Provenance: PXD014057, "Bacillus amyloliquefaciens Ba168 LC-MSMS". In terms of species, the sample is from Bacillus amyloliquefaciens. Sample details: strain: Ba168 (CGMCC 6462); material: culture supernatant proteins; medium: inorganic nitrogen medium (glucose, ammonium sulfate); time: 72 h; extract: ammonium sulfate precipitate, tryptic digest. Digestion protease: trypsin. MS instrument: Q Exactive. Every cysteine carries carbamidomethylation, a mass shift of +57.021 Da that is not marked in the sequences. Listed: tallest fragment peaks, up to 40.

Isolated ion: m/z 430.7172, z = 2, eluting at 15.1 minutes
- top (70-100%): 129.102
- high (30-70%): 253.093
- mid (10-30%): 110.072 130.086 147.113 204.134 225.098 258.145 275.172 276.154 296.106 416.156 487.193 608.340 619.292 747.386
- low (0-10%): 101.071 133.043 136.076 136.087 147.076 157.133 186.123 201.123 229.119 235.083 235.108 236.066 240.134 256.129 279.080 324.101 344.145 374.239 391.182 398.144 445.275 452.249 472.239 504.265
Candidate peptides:
1) DHYAVAGK (prob. 0.99)
Modified residues: none | Elemental formula: C38H57N11O12 | Theoretical neutral mass: 859.4188 Da | Intensity explained: 68% | Bonds covered: 6 of 7 | Protein's organism: Bacillus amyloliquefaciens | Order not fixed by the main ion series: D1-H2
Fragment ions: 147.113 y1 +K | 204.134 y2 +G | 275.172 y3 +A | 374.239 y4 +V | 445.275 y5 +A | 608.340 y6 +Y | 253.093 b2 +DH | 416.156 b3 +Y | 487.193 b4 +A | 129.102 y1-18 | 130.086 y1-17 | 186.123 y2-18 | 258.145 y3-17 | 235.083 b2-18 | 398.144 b3-18 | 225.098 a2 | 235.108 int(YA) | 110.072 H immonium | 136.076 Y immonium